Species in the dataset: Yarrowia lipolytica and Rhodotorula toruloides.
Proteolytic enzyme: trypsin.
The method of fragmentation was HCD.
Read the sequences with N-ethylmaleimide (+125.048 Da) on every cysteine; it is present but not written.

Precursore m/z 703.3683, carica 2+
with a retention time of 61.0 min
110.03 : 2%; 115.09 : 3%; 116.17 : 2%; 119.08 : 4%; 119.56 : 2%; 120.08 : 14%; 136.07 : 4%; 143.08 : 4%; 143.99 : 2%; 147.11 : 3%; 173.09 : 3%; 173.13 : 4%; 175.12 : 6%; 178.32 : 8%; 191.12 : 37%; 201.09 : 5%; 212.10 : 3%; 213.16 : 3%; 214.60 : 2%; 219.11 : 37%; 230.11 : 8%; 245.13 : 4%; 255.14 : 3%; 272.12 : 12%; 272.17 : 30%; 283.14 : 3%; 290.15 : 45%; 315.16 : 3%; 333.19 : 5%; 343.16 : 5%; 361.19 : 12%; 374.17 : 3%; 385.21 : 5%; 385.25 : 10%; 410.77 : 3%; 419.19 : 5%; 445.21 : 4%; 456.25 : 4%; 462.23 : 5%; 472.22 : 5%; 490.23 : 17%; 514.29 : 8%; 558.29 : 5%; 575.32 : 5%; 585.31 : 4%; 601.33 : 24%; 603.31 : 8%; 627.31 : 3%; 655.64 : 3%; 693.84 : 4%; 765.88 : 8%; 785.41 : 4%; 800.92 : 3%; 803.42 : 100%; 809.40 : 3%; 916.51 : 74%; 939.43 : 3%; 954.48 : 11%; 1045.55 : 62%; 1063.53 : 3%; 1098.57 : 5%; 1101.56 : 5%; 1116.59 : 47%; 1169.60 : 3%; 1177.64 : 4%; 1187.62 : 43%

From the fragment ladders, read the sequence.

The 2+ precursor at m/z 703.3683 corresponds to a neutral mass of 1404.722 Da.

y series, C-terminal end first, starting from the mass of water plus a proton (19.018):
y1 175.12: +156.10 = R
y2 272.17: +97.05 = P
y3 385.25: +113.08 = L/I
y5 601.33: +216.08 = a gap that fits D + T, or E + S (order open)
y7 803.42: +202.09 = a gap that fits A + M, or T + T (order open)
y8 916.51: +113.09 = L/I
y9 1045.55: +129.04 = E
y10 1116.59: +71.04 = A
y11 1187.62: +71.03 = A
What remains between the final y ion and the whole peptide (MH+)? 218.11 = a gap that fits A + F (order open)

From the N-terminus, the b series, with one proton (1.007) as its origin:
b2 219.11: +218.10 = a gap that fits A + F (order open)
b3 290.15: +71.04 = A
b4 361.19: +71.04 = A
b5 490.23: +129.04 = E
b6 603.31: +113.08 = L/I

The steps fix (218.10 Da)AAEL(202.09 Da)(216.08 Da)LPR, where a mass stands for residues that they leave open. I and L are not distinguished.

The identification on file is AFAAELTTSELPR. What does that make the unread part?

- AF: calculated 218.106, observed 218.10
- TT: calculated 202.095, observed 202.09
- SE: calculated 216.075, observed 216.08
Peptide mass: 1404.725 Da (calculated).

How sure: secure
Ions assigned: y7 at 803.42, y8 at 916.51, y9 at 1045.55, y10 at 1116.59, b3 at 290.15, y11 at 1187.62, a2 at 191.12, b2 at 219.11, y2 at 272.17, y5 at 601.33, b5 at 490.23, imm(F) at 120.08, int. AAE at 272.12, b4 at 361.19, y3 at 385.25, b6 at 603.31, y1 at 175.12, y10-H2O at 1098.57, a6 at 575.32, int. AAEL at 385.21, a4 at 333.19, a5 at 462.23, int. AE at 201.09, int. FAAE at 419.19, b5-H2O at 472.22, int. AA at 143.08, y7-H2O at 785.41, int. AE-CO at 173.09, y11-H2O at 1169.60, y2-NH3 at 255.14, int. AA-CO at 115.09